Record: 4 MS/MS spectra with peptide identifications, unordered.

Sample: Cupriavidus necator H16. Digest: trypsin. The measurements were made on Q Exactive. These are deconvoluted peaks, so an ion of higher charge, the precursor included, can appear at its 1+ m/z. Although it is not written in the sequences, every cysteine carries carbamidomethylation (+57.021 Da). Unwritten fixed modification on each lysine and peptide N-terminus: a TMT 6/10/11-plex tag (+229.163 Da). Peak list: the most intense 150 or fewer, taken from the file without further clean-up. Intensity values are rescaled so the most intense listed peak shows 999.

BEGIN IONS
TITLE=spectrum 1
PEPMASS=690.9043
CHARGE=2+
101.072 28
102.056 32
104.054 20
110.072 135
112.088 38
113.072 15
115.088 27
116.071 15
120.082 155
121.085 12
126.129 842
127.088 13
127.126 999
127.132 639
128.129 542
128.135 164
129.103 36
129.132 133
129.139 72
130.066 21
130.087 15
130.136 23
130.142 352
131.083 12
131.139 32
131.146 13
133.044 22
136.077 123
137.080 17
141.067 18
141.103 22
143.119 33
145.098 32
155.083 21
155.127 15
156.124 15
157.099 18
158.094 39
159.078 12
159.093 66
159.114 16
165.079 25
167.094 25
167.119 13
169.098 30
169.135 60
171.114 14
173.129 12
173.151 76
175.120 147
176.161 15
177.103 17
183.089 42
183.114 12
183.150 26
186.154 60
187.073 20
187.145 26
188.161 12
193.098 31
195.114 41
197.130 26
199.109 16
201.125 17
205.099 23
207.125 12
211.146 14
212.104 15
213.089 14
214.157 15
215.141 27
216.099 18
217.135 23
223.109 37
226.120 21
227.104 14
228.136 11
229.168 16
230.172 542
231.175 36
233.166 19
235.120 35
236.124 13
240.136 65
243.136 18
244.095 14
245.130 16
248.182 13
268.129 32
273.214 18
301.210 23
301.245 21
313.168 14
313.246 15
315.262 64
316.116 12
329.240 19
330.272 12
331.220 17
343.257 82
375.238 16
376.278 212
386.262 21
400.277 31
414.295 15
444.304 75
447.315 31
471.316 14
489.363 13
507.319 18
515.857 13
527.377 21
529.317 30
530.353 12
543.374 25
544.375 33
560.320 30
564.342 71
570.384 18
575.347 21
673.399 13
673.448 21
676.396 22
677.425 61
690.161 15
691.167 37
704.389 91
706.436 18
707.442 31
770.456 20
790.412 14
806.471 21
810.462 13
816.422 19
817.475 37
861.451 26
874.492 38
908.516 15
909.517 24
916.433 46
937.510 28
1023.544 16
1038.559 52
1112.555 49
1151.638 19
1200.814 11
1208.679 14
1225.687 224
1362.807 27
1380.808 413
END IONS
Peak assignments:
- 376.278: y1 +K
- 507.319: y2 +M
- 564.342: y3 +G
- 677.425: y4 +I
- 806.471: y5 +E
- 937.510: y6 +M
- 1038.559: y7 +T
- 343.257: b1 +L
- 444.304: b2 +T
- 575.347: b3 +M
- 704.389: b4 +E
- 817.475: b5 +I
- 874.492: b6 +G
- 315.262: a1
- 676.396: a4
- 1380.808: precursor
- 102.056: imm(E)
- 104.054: imm(M)
- 230.172: cleaved tag
- 126.129: reporter
- 127.126: reporter
- 127.132: reporter
- 128.129: reporter
- 128.135: reporter
- 129.132: reporter
- 129.139: reporter
- 130.136: reporter
- 130.142: reporter
- 131.139: reporter
- 131.146: reporter
- 231.175: cleaved tag M+1
Match: LTMEIGMK
Confidence: 99%
Elemental formula: C55[13C]8H111N11[15N]2O16S2; Monoisotopic mass: 1379.7922 Da; Mass error: +1.3 ppm; Explained intensity: 63%; Order not fixed by the main ion series: none

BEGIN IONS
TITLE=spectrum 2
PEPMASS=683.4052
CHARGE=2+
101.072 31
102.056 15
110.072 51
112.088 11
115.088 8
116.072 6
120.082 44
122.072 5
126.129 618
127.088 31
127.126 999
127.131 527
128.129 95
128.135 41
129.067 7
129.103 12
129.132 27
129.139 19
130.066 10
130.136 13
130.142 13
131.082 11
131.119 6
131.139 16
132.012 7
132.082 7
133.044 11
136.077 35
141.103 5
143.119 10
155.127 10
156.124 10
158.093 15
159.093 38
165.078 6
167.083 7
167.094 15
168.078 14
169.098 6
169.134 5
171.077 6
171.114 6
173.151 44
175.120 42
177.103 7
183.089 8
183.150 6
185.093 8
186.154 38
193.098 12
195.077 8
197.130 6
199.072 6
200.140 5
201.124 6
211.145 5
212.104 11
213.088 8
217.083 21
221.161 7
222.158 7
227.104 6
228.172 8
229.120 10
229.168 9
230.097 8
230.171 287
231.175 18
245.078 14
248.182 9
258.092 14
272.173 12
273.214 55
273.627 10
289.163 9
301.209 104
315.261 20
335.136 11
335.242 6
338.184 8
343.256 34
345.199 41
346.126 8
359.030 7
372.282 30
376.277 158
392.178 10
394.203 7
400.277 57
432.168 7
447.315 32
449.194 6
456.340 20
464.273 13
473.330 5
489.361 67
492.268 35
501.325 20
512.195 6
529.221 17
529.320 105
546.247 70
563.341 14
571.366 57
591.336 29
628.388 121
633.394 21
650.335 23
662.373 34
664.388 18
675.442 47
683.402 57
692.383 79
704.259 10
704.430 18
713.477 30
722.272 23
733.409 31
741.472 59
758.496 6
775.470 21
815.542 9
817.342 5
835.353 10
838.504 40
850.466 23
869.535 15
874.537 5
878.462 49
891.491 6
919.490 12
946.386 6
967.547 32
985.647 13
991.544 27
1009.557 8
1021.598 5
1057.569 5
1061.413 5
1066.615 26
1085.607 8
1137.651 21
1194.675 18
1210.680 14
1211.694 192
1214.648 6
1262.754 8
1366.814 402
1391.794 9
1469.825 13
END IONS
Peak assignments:
- 376.277: y1 +K
- 447.315: y2 +A
- 633.394: y3 +W
- 704.430: y4 +A
- 775.470: y5 +A
- 874.537: y6 +V
- 1021.598: y7 +F
- 345.199: b1 +D
- 492.268: b2 +F
- 591.336: b3 +V
- 662.373: b4 +A
- 733.409: b5 +A
- 919.490: b6 +W
- 464.273: a2
- 563.341: a3
- 891.491: a6
- 683.402: precursor 2+
- 120.082: imm(F)
- 159.093: imm(W)
- 230.171: cleaved tag
- 126.129: reporter
- 127.126: reporter
- 127.131: reporter
- 128.129: reporter
- 128.135: reporter
- 129.132: reporter
- 129.139: reporter
- 130.136: reporter
- 130.142: reporter
- 131.139: reporter
- 231.175: cleaved tag M+1
Match: DFVAAWAK
Confidence: 90%
Elemental formula: C60[13C]8H102N12[15N]2O15; Monoisotopic mass: 1364.7858 Da; Mass error: +7.3 ppm; Explained intensity: 54%; Order not fixed by the main ion series: none

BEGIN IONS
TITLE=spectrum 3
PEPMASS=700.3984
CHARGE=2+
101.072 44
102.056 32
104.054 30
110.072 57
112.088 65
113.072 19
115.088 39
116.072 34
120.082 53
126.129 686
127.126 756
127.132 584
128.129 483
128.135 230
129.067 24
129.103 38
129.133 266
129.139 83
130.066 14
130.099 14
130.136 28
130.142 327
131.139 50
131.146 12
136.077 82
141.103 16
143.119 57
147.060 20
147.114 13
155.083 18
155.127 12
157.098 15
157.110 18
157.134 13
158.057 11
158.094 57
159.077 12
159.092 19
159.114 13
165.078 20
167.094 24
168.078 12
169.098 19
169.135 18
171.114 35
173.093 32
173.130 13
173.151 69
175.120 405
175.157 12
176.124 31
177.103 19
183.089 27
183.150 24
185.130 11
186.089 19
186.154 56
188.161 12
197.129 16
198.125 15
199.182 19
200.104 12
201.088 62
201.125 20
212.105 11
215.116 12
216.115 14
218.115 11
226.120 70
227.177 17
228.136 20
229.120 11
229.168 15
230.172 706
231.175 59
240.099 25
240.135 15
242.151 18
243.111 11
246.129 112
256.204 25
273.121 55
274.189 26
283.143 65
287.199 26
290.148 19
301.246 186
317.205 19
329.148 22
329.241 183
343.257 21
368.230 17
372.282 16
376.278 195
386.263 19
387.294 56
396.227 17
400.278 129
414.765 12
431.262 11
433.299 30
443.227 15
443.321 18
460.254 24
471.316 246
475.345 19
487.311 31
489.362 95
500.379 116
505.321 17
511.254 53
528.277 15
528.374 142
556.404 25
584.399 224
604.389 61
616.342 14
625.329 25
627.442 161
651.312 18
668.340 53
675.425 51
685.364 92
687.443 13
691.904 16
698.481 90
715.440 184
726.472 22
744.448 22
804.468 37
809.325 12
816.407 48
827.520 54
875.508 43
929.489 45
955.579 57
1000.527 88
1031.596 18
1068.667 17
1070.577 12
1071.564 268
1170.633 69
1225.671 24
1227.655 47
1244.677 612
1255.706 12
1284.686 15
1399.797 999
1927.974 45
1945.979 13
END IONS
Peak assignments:
- 175.120: y1 +R
- 290.148: y2 +D
- 460.254: y4 +GL
- 685.364: y6 +PQ
- 816.407: y7 +M
- 929.489: y8 +I
- 1000.527: y9 +A
- 1071.564: y10 +A
- 329.241: b1 +V
- 400.278: b2 +A
- 471.316: b3 +A
- 584.399: b4 +I
- 715.440: b5 +M
- 1225.671: b10
- 157.110: y1-H2O
- 158.094: y1-NH3
- 273.121: y2-NH3
- 443.227: y4-NH3
- 668.340: y6-NH3
- 301.246: a1
- 372.282: a2
- 443.321: a3
- 556.404: a4
- 687.443: a5
- 1399.797: precursor
- 283.143: internal PQG
- 396.227: internal PQGL
- 511.254: internal PQGLD
- 101.072: imm(Q)
- 104.054: imm(M)
- 112.088: imm(R-NH3)
- 230.172: cleaved tag
- 126.129: reporter
- 127.126: reporter
- 127.132: reporter
- 128.129: reporter
- 128.135: reporter
- 129.133: reporter
- 129.139: reporter
- 130.136: reporter
- 130.142: reporter
- 131.139: reporter
- 131.146: reporter
- 176.124: y1 M+1
- 231.175: cleaved tag M+1
Match: VAAIMPQGLDR
Confidence: 99%
Elemental formula: C58[13C]4H107N16[15N]O17S; Monoisotopic mass: 1398.7856 Da; Mass error: -2.4 ppm; Explained intensity: 67%; Order not fixed by the main ion series: P6-Q7, G8-L9

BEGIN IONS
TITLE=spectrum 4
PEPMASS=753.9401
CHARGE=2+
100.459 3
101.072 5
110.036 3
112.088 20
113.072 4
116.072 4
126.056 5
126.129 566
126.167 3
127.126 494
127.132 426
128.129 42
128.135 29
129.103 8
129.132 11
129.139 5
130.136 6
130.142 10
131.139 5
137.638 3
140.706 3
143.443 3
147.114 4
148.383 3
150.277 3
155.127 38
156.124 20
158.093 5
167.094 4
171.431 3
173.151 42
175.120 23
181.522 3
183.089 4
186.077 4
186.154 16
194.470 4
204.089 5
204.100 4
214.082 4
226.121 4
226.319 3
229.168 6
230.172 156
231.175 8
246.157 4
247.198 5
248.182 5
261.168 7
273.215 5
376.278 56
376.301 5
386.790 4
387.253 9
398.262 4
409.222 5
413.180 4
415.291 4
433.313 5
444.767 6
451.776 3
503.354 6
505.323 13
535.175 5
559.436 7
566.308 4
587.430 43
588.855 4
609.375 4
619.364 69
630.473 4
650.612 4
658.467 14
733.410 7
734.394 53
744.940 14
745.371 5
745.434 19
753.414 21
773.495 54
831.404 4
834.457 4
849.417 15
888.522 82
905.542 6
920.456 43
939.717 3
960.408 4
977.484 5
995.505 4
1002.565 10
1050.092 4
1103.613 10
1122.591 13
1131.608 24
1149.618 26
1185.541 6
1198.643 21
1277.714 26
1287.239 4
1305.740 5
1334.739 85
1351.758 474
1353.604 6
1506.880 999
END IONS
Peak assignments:
- 376.278: y1 +K
- 505.323: y2 +E
- 619.364: y3 +N
- 734.394: y4 +D
- 849.417: y5 +D
- 920.456: y6 +A
- 587.430: b1 +K
- 658.467: b2 +A
- 773.495: b3 +D
- 888.522: b4 +D
- 444.767: b4 2+
- 1002.565: b5 +N
- 1131.608: b6 +E
- 566.308: b6 2+
- 831.404: y5-H2O
- 559.436: a1
- 630.473: a2
- 1103.613: a6
- 744.940: precursor-H2O 2+
- 745.434: precursor-NH3 2+
- 1506.880: precursor
- 230.172: cleaved tag
- 126.129: reporter
- 127.126: reporter
- 127.132: reporter
- 128.129: reporter
- 128.135: reporter
- 129.132: reporter
- 129.139: reporter
- 130.136: reporter
- 130.142: reporter
- 131.139: reporter
- 231.175: cleaved tag M+1
Match: KADDNEK
Confidence: 99%
Elemental formula: C56[13C]12H114N13[15N]3O21; Monoisotopic mass: 1505.8658 Da; Mass error: -0.1 ppm; Explained intensity: 75%; Order not fixed by the main ion series: none